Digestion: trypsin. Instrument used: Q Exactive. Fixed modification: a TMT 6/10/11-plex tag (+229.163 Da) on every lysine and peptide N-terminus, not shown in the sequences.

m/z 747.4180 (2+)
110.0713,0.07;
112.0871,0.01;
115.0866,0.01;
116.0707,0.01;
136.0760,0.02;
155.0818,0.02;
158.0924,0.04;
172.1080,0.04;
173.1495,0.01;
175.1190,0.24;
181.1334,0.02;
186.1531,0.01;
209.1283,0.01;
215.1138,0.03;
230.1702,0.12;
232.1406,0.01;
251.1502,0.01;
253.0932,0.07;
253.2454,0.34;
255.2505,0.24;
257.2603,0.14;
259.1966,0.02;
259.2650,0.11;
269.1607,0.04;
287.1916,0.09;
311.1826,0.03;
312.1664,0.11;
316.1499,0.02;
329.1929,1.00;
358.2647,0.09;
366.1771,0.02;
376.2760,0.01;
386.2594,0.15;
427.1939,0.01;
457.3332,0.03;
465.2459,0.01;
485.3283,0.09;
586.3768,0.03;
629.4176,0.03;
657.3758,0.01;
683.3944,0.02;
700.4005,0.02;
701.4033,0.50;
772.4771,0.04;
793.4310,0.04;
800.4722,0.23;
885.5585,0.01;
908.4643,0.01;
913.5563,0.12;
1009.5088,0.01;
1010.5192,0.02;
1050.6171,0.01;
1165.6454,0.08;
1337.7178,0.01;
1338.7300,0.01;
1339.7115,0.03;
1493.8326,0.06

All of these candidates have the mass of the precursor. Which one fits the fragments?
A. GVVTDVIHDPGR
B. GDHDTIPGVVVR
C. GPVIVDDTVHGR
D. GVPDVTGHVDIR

A, GVVTDVIHDPGR. Ion types: b and y; matched: 15 for A, 2 for B, 3 for C and 3 for D.

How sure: almost certain, 99%
Assignments:
imm(H): 110.0713
imm(R-NH3): 112.0871
int. PG: 155.0818
y1-NH3: 158.0924
y1: 175.1190
y2-NH3: 215.1138
cleaved tag: 230.1702
y2: 232.1406
int. IH: 251.1502
int. HD: 253.0932
a1: 259.1966
b1: 287.1916
y3-H2O: 311.1826
y3-NH3: 312.1664
int. VTD: 316.1499
y3: 329.1929
a2: 358.2647
int. IHD: 366.1771
b2: 386.2594
y4-NH3: 427.1939
a3: 457.3332
int. DVIH: 465.2459
b3: 485.3283
b4: 586.3768
b5-H2O: 683.3944
b5: 701.4033
a6: 772.4771
y7: 793.4310
b6: 800.4722
a7: 885.5585
y8: 908.4643
b7: 913.5563
y9: 1009.5088
y9 isotope: 1010.5192
b8: 1050.6171
b9: 1165.6454
precursor: 1493.8326